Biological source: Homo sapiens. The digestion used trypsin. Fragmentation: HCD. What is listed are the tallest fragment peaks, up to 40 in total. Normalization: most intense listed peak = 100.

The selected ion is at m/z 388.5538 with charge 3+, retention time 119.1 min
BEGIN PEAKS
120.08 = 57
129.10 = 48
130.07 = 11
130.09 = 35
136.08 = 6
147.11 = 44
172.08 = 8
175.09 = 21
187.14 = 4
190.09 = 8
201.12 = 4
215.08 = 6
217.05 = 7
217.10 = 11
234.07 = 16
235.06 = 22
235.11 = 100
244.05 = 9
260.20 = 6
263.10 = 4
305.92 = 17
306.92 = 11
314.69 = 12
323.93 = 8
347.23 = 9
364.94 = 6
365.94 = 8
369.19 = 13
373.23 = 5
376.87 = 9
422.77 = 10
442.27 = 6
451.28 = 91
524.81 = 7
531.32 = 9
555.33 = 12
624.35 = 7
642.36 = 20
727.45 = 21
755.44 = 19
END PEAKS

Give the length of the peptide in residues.
Peptide length = 10 residues.

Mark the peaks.
a2 235.11
y8++ 451.28
immonium F 120.08
y1-H2O 129.10
y1 147.11
y1-NH3 130.09
y6-H2O 727.45
y7++ 422.77
y3 347.23
y9++ 524.81
y8-H2O++ 442.27
y2 260.20
y6++ 373.23
internal SL 201.12
b2 263.10

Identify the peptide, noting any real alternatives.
{"DFGVRLESLK": "99%"}

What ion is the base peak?
The peak at m/z 235.11 belongs to a2, i.e. the first 2 residues (DF), charge 1+, minus CO.

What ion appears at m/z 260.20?
The ion at m/z 260.20 is y2, corresponding to the last 2 residues (LK), charge 1+.